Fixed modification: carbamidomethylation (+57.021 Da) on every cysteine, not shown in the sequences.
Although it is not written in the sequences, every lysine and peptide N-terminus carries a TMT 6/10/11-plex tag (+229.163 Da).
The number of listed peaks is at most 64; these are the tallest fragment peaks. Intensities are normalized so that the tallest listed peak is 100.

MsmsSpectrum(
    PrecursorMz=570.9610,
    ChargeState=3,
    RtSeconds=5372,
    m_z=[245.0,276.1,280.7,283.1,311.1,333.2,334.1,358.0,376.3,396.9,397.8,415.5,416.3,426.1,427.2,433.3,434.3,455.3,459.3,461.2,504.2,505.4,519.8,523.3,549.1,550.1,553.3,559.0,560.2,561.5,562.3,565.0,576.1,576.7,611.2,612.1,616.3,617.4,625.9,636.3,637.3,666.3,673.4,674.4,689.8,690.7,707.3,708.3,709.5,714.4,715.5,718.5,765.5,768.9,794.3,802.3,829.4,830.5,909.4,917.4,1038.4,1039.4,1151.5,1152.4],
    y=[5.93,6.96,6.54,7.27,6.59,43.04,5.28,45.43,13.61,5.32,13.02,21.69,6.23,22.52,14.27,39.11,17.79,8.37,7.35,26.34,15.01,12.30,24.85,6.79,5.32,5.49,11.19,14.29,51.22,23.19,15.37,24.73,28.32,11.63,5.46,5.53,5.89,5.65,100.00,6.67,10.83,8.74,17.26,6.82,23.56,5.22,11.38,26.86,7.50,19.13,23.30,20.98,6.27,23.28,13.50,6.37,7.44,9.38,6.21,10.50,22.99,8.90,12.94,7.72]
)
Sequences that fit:
#1 YSWQDEIVQGTR | 99%
Modifications: only the fixed ones | Matched intensity: 53% | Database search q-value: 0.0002 | Taxon: Homo sapiens | Order taken from the database: Y1-S2
Labelled peaks: 625.9 [b8^2+] | 560.2 [y5] | 333.2 [y3] | 576.1 [b7^2+] | 461.2 [y4] | 519.8 [b6^2+] | 565.0 [p-H2O^3+] | 689.8 [b9^2+] | 768.9 [b11^2+] | 1038.4 [b6] | 718.5 [b10^2+] | 673.4 [y6] | 794.3 [b4] | 397.8 [b4^2+] | 1151.5 [b7] | 917.4 [y8] | 1039.4 [b6 M+1] | 666.3 [b3] | 1152.4 [b7 M+1] | 459.3 [y8^2+] | 276.1 [y2] | 674.4 [y6 M+1] | 523.3 [y9^2+] | 280.7 [y5^2+] | 802.3 [y7] | 909.4 [b5] | 616.3 [y10^2+]

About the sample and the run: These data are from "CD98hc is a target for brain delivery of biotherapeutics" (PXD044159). This sample is of Homo sapiens origin. Protein cleavage by trypsin. The measurements used Orbitrap Fusion as the mass spectrometer and CID for fragmentation. Expect fragment mass errors of up to 0.5 m/z.